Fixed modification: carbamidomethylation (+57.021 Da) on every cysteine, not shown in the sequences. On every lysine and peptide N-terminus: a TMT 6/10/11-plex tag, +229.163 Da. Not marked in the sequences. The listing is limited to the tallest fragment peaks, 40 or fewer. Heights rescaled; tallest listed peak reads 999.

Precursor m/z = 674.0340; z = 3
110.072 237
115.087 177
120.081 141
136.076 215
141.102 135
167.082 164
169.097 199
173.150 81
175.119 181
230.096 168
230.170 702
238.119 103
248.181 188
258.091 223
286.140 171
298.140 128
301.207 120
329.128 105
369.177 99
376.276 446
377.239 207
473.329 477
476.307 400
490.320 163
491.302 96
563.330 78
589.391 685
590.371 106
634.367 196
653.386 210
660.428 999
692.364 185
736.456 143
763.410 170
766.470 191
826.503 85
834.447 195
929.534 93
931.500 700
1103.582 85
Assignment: FVLAPCATPAEAFIQR
Conf.: 99%
PTMs: only the fixed ones | Molecular formula: C90[13C]4H147N22[15N]O24S | Precursor mass error: -0.6 ppm | Intensity explained: 61% | Protein: Protein arginine methyltransferase NDUFAF7, mitochondrial (Ndufaf7, Q9CWG8) | Residues: 245-260
Ions assigned: [(175.119, "y1 +R"), (563.330, "y4 +FIQ"), (634.367, "y5 +A"), (763.410, "y6 +E"), (834.447, "y7 +A"), (931.500, "y8 +P"), (1103.582, "y10 +AT"), (377.239, "b1 +F"), (476.307, "b2 +V"), (589.391, "b3 +L"), (660.428, "b4 +A"), (141.102, "internal AP-CO"), (169.097, "internal AP"), (230.096, "internal PC-CO"), (258.091, "internal PC"), (298.140, "internal PAE"), (329.128, "internal APC"), (369.177, "internal PAEA"), (120.081, "imm. F"), (230.170, "cleaved tag")]

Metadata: Biological source: Mus musculus. Sample details: strain: C57BL/6J; material: heart left ventricle. The digestion used trypsin. Instrument: Q Exactive (fragmentation by HCD).